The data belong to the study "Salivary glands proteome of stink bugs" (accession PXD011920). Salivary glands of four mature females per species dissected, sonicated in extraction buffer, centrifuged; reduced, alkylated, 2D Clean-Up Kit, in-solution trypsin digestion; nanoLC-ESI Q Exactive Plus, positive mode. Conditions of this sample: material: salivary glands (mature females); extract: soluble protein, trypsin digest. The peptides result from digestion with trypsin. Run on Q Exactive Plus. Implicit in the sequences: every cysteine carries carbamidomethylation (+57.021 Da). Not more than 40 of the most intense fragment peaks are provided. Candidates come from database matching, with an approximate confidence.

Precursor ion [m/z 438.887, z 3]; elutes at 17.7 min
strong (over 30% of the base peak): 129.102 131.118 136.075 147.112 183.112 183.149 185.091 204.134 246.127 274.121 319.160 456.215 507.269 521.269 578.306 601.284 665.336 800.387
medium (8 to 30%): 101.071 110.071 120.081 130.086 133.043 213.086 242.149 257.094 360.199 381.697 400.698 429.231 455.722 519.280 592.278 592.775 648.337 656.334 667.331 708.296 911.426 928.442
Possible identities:
1. ICLQGSHSIN[+0.9840]GK (confidence 99%)
Modified residues: deamidation on N10 | Formula: C54H91N17O19S | Calculated monoisotopic mass: 1313.6398 Da | Share of listed intensity explained: 62% | Bond coverage: 9 of 11 | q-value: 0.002 | Neutral mass: 1313.639 Da
Ions assigned:
mz,ion
147.112,y1+
204.134,y2+
319.160,y3+
519.280,y5+
656.334,y6+
800.387,y8+
400.698,y8++
928.442,y9+
521.269,y10++
601.284,y11++
274.121,b2+
129.102,y1-H2O+
130.086,y1-NH3+
911.426,y9-NH3+
455.722,y9-H2O++
456.215,y9-NH3++
592.278,y11-H2O++
592.775,y11-NH3++
246.127,a2+
242.149,int(LQ)
101.071,Imm-Q
110.071,Imm-H
133.043,Imm-C(cam)